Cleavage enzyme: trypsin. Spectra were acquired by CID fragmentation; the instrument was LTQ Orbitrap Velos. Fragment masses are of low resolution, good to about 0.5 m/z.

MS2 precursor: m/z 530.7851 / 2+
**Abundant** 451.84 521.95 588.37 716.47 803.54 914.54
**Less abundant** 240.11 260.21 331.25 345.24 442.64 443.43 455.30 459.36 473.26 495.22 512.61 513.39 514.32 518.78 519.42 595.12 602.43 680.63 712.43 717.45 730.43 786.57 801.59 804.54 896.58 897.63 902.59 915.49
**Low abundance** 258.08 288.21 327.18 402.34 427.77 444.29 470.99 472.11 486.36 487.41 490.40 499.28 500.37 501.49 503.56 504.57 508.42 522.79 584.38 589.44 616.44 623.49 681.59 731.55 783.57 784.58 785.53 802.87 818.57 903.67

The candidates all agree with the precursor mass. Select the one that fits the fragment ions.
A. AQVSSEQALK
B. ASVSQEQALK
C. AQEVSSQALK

B, which is ASVSQEQALK.

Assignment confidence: 0.99
Annotated peaks: 240.11 b3-H2O, 260.21 y2, 327.18 b4-H2O, 331.25 y3, 345.24 b4, 451.84 y8(2+), 455.30 b5-H2O, 459.36 y4, 473.26 b5, 495.22 y9(2+), 521.95 parent-H2O(2+), 584.38 b6-H2O, 588.37 y5, 589.44 y5+i, 602.43 b6, 712.43 b7-H2O, 716.47 y6, 717.45 y6+i, 730.43 b7, 731.55 b7+i, 785.53 y7-H2O, 786.57 y7-NH3, 801.59 b8, 803.54 y7, 804.54 y7+i, 896.58 b9-H2O, 897.63 b9-H2O+i, 902.59 y8, 903.67 y8+i, 914.54 b9, 915.49 b9+i